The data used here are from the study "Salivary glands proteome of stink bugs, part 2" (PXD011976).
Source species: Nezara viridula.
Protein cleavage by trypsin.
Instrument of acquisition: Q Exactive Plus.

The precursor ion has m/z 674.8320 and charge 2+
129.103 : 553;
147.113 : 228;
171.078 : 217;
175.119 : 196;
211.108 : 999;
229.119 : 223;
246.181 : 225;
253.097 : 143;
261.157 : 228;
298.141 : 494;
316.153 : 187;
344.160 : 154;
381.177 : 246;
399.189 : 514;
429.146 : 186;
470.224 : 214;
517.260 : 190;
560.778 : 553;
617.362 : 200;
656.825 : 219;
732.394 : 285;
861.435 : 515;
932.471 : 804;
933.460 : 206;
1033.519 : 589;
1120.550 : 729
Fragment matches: 147.113 = y1 +K, 261.157 = y2 +N, 617.362 = y5 +DKL, 732.394 = y6 +D, 861.435 = y7 +E, 932.471 = y8 +A, 1033.519 = y9 +T, 517.260 = y9^2, 1120.550 = y10 +S, 560.778 = y10^2, 229.119 = b2 +[Acetyl]-SV, 316.153 = b3 +S, 129.103 = y1-H2O, 211.108 = b2-H2O, 298.141 = b3-H2O, 399.189 = b4-H2O, 470.224 = b5-H2O
Suggested sequence: [Acetyl]-SVSTAEDDKLNK
Est. probability: 0.99
Other contenders: none close
Molecular formula: C55H93N15O24; Monoisotopic mass: 1347.6518 Da; Share of listed intensity explained: 81%; Backbone bonds with an ion: 8 of 11; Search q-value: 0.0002; Residues the ladder does not order: S1-V2, D8-L10